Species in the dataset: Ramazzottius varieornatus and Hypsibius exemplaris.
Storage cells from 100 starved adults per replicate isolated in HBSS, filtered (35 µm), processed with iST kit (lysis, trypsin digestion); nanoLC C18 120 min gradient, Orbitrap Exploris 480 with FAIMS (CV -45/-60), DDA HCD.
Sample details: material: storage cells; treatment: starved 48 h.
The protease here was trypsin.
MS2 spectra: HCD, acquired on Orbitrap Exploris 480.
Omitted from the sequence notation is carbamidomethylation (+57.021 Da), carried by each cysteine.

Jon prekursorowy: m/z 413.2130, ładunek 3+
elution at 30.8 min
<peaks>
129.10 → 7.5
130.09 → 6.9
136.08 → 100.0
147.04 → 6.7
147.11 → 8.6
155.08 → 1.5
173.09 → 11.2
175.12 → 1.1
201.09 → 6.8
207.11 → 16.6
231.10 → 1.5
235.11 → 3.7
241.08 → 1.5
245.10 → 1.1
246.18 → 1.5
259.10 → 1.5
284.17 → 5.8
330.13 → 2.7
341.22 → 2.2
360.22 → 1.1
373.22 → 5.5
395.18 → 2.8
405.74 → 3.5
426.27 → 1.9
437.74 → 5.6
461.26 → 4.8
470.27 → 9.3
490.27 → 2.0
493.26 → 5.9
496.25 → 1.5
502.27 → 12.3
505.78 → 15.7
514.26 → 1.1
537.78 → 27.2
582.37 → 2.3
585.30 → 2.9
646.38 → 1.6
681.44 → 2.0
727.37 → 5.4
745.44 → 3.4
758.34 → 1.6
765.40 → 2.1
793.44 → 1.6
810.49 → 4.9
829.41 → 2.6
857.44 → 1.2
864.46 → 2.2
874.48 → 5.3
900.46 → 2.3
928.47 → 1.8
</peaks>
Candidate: YAEEVRPM[+15.9949]VK (99%)
Elemental formula: C54H88N14O17S
Calculated monoisotopic mass: 1236.6173 Da
Error: -0.1 ppm
Bond coverage: 8 of 9
Protein match: Adenylosuccinate synthetase (RvY_17755-1, A0A1D1W6Y8)
Position in protein: 218-227
Taxon: Ramazzottius varieornatus
Observed mass: 1236.617 Da
Residues whose order the peaks leave open: P7-M8
Explained peaks:
mz,ion
147.11,y(1)
246.18,y(2)
490.27,y(4)
646.38,y(5)
745.44,y(6)
373.22,y(6)++
874.48,y(7)
437.74,y(7)++
502.27,y(8)++
537.78,y(9)++
235.11,b(2)
129.10,y(1)-H2O
130.09,y(1)-NH3
426.27,y(4)-CH4SO
582.37,y(5)-CH4SO
681.44,y(6)-CH4SO
341.22,y(6)-CH4SO++
810.49,y(7)-CH4SO
405.74,y(7)-CH4SO++
470.27,y(8)-CH4SO++
493.26,y(8)-H2O++
505.78,y(9)-CH4SO++
207.11,a(2)
173.09,internal AE-CO
201.09,internal AE
231.10,internal EE-CO
241.08,internal EE-H2O
245.10,internal PM[+15.9949]
259.10,internal EE
330.13,internal AEE
136.08,immonium Y